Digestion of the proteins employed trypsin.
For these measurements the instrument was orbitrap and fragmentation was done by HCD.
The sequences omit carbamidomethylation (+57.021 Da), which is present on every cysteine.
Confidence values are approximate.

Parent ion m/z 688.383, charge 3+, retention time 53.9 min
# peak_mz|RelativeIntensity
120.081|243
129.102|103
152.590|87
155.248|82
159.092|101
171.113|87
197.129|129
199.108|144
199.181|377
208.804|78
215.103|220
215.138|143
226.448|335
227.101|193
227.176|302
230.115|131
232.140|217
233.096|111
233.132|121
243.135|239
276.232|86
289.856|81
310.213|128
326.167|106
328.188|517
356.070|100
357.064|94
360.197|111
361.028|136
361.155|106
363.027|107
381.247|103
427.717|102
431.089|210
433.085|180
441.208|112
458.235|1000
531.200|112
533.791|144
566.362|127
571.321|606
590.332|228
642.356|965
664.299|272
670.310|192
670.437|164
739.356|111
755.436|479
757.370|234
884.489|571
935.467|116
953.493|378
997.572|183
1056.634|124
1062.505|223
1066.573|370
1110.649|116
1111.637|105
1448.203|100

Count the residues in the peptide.
20 residues.

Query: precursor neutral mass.
(m/z − 1.00728) × 3 = 2062.127 Da.

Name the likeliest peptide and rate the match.
  LLTAADGDPVLIELALPEGR (99%)

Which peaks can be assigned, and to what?
197.129 = int PV, 199.108 = int PE-CO, 199.181 = a_2, 215.138 = int LT, 227.101 = int PE, 227.176 = b_2, 232.140 = y_2, 243.135 = int IE, 310.213 = b_3-H2O, 381.247 = b_4-H2O, 441.208 = y_4-NH3, 458.235 = y_4, 571.321 = y_5, 642.356 = b_7, 739.356 = b_8-H2O, 755.436 = y_7, 757.370 = b_8, 884.489 = y_8, 935.467 = b_10-H2O, 953.493 = b_10, 997.572 = y_9, 1066.573 = b_11, 1110.649 = y_10

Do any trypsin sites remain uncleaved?
Zero missed sites.

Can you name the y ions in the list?
y2, y4, y5, y7, y8, y9 and y10.

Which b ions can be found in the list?
b2, b7, b8, b10 and b11.

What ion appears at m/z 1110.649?
That's y_10 at m/z 1110.649, in other words the last 10 residues (LIELALPEGR), charge 1+.